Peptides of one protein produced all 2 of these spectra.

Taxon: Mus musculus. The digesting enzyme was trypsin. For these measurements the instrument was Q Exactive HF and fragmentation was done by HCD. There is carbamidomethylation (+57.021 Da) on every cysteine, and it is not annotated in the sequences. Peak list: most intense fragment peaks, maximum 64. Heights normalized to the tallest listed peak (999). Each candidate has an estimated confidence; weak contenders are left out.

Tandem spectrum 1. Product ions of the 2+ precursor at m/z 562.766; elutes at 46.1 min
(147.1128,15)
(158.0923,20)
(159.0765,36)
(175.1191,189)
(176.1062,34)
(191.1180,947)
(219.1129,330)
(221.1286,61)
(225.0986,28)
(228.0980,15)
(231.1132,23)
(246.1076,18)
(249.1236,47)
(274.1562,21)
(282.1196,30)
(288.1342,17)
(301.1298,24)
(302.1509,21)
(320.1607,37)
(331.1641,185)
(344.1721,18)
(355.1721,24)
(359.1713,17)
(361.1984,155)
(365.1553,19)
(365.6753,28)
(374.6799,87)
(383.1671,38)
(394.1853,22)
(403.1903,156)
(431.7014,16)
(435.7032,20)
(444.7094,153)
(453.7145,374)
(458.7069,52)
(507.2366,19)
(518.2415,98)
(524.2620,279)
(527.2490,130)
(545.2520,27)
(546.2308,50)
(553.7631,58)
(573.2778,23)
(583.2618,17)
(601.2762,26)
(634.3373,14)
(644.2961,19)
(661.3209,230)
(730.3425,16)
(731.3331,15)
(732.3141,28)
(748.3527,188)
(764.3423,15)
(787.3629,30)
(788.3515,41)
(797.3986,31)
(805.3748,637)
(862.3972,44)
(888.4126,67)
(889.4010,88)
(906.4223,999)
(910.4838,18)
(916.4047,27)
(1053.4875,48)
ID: AFTGSHYWR
Conf.: 0.99
Runners-up: n/a
Fragment annotation:
906.4223,y7
191.1180,a2
805.3748,y6
453.7145,y7++
219.1129,b2
524.2620,y3
661.3209,y4
175.1191,y1
748.3527,y5
331.1641,y4++
403.1903,y6++
361.1984,y2
444.7094,y7-H2O++
527.2490,y8++
518.2415,y8-H2O++
889.4010,y7-NH3
374.6799,y5++
888.4126,y7-H2O
221.1286,FT-CO internal
553.7631,p-H2O++
1053.4875,y8
249.1236,FT internal
788.3515,y6-NH3
383.1671,TGSH internal
320.1607,b3
159.0765,TG internal
282.1196,GSH internal
787.3629,y6-H2O
225.0986,SH internal
365.6753,y5-H2O++
601.2762,b6
301.1298,HY internal
573.2778,a6
231.1132,FT-H2O internal
394.1853,y6-H2O++
302.1509,b3-H2O
158.0923,y1-NH3
507.2366,y3-NH3
644.2961,y4-NH3
344.1721,y2-NH3
246.1076,TGS internal
583.2618,b6-H2O
359.1713,b4-H2O
730.3425,y5-H2O
228.0980,TGS-H2O internal
764.3423,b7
731.3331,y5-NH3

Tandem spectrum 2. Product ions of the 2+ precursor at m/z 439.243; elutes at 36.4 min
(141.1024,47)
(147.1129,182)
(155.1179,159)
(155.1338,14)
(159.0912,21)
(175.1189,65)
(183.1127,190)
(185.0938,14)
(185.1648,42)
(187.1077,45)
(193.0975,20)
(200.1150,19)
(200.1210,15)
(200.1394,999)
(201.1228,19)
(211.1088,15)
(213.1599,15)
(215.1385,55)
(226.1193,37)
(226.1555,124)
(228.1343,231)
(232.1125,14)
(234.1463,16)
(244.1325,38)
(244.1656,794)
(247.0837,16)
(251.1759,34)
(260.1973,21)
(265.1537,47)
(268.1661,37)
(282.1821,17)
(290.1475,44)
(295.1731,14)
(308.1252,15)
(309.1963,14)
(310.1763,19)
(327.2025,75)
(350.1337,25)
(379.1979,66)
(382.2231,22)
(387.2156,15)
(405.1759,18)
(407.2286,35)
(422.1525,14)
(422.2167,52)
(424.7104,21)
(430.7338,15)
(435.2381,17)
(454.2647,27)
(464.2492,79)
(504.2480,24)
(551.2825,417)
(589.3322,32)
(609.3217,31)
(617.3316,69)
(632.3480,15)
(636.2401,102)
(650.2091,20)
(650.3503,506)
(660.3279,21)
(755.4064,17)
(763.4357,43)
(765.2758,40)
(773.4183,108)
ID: NLVSGYPK
Conf.: 0.99
Runners-up: n/a
Fragment annotation:
200.1394,a2
244.1656,y2
650.3503,y6
551.2825,y5
228.1343,b2
147.1129,y1
226.1555,y2-H2O
464.2492,y4
327.2025,b3
187.1077,VS internal
763.4357,y7
185.1648,LV-CO internal
407.2286,y3
382.2231,y7++
310.1763,b3-NH3
405.1759,SGYP internal
430.7338,p-NH3++
308.1252,SGY internal
211.1088,b2-NH3
213.1599,LV internal

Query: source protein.
Hemopexin (Hpx, Q91X72).

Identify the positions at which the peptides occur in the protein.
AFTGSHYWR (274-282), NLVSGYPK (334-341).

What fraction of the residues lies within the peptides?
The covered part amounts to 17 of 460 residues (4%).